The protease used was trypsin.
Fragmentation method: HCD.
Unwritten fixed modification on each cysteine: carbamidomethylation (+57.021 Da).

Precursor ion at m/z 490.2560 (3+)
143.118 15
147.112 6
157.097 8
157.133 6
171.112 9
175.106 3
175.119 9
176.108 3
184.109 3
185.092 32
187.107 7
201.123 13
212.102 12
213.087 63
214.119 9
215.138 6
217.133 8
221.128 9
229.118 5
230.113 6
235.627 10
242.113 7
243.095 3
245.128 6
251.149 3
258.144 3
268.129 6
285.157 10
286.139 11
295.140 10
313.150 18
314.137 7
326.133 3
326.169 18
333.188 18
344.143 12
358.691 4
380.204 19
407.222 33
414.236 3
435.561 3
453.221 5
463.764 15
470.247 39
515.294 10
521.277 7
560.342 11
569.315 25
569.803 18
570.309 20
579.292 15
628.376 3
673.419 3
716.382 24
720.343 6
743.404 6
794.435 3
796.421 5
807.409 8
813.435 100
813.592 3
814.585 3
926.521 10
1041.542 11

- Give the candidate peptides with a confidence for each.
  AGTTPDLPFVHSAR
Assignment confidence: 99%
Next best: none

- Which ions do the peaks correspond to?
  175.119 = y(1), 185.092 = int. PD-28, 201.123 = int. DL-28, 212.102 = b(3)-18, 213.087 = int. PD, 217.133 = int. PF-28, 229.118 = int. DL, 230.113 = b(3), 235.627 = y(4)^2+, 245.128 = int. PF, 313.150 = b(4)-18, 314.137 = int. TPD, 326.169 = int. PDL, 333.188 = y(3), 358.691 = y(6)^2+, 407.222 = y(7)^2+, 453.221 = y(4)-17, 463.764 = y(8)^2+, 470.247 = y(4), 521.277 = y(9)^2+, 569.315 = y(5), 569.803 = y(10)^2+, 570.309 = y(10)^2+ M+1, 716.382 = y(6), 813.435 = y(7), 926.521 = y(8), 1041.542 = y(9)

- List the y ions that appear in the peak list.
  y1, y3, y4, y5, y6, y7, y8, y9 and y10.

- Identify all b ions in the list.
  b3.

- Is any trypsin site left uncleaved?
  It has none.

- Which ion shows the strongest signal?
  The annotation at m/z 813.435 is y(7), which stands for the last 7 residues (PFVHSAR), charge 1+.